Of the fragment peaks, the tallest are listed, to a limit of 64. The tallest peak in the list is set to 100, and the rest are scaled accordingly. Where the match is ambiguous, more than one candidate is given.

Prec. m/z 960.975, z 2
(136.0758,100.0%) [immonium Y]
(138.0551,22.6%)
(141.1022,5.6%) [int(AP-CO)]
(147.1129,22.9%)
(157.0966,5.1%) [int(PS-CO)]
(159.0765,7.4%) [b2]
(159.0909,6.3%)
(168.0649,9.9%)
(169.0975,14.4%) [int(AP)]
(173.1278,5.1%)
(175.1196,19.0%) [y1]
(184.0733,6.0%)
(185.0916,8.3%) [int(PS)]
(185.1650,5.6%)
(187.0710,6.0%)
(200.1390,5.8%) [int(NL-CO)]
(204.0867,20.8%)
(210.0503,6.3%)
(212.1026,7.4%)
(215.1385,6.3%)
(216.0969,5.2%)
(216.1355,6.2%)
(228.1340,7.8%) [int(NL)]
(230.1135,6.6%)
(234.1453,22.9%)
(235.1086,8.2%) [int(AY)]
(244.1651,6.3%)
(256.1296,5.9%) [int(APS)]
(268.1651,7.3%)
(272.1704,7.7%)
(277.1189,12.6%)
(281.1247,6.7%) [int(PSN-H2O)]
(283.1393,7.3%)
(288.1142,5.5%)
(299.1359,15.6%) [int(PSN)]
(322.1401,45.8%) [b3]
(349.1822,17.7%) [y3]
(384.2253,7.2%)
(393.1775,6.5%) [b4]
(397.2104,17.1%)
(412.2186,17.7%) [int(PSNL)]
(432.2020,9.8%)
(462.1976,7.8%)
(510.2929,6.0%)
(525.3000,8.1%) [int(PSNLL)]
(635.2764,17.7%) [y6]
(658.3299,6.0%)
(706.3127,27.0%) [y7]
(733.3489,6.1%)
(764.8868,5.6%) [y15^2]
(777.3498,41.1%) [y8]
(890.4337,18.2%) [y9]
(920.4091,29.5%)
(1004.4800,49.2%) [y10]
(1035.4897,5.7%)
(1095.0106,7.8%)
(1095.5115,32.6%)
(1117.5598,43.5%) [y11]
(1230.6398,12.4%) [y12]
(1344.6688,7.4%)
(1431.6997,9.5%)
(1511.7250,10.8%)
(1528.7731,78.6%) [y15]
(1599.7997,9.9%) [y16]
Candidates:
1. SAYAPSNLLNLAAGNDSSR | near certain, 99%
Formula: C80H129N25O30; Intensity explained: 62%; Taxon: Caenorhabditis elegans; Order not fixed by the main ion series: S1-A2, P5-N7, G14-D16

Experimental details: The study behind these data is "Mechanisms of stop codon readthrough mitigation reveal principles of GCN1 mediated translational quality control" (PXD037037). Organisms in this study: Caenorhabditis elegans and Homo sapiens. Worm lysates were used for GFP-Trap or UV-crosslinked biotinylated-probe mRNA pull-down. Bound proteins were digested on-bead with the iST kit (trypsin) and measured label-free on a Q Exactive HF. The peptides result from digestion with trypsin. For these measurements the instrument was Q Exactive HF and fragmentation was done by HCD.